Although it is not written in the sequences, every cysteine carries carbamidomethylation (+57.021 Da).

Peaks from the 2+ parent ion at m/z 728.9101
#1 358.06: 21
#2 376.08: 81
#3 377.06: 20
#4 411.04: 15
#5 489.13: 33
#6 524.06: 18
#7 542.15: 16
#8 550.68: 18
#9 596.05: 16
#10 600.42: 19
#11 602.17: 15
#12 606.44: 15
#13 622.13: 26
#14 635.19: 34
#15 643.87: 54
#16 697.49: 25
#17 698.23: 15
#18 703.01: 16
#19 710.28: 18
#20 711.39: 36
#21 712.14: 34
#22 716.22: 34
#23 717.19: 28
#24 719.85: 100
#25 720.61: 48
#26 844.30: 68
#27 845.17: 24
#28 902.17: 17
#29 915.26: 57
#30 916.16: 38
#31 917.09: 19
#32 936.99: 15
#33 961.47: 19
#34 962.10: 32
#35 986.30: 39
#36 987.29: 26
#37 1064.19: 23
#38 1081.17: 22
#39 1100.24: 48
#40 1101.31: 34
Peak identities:
y4: 376.08
y5 +L: 489.13
y6 +L: 602.17
y7 +N: 716.22
y8 +Q: 844.30
y9 +A: 915.26
y10 +A: 986.30
y11 +N: 1100.24
y11++: 550.68
y12++ +V: 600.42
y13++ +S: 643.87
b6: 542.15
b11: 1081.17
y4-H2O: 358.06
y7-H2O: 698.23
b6-H2O: 524.06
b7-NH3: 596.05
parent-H2O++: 719.85
y4 13C: 377.06
y8 13C: 845.17
y9 13C: 916.16
y10 13C: 987.29
y11 13C: 1101.31
Possible identities:
#1 GISVNAAQNLLGTAK (near certain)
Molecular formula: C62H109N19O21; Calculated mass: 1455.8045 Da; Precursor mass error: +0.8 ppm; Explained intensity: 66%

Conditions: Digestion was done with trypsin. Fragmentation type: CID. Fragment tolerance: 0.5 m/z.